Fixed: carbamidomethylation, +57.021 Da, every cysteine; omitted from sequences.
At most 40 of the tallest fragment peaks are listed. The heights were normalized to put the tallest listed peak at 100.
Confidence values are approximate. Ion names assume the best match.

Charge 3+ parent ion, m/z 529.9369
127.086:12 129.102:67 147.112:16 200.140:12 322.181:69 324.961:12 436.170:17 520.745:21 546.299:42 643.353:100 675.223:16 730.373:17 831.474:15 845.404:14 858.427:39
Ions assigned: 147.112 = y1 | 546.299 = y5 | 643.353 = y6 | 322.181 = y6²⁺ | 730.373 = y7 | 845.404 = y8 | 200.140 = b2 | 858.427 = b8 | 129.102 = y1-H2O
First choice: KADVLSEDSPGEGRK [0.90]
Mods: none; Formula: C65H110N20O26; Share of listed intensity explained: 81%; Stretches of unproven order: K1-A2, D3-E7, G11-R14

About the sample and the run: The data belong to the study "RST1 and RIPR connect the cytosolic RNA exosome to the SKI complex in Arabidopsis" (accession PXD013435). Taxonomy: Arabidopsis thaliana. The peptides come from proteins digested with trypsin. Instrument of acquisition: Q Exactive.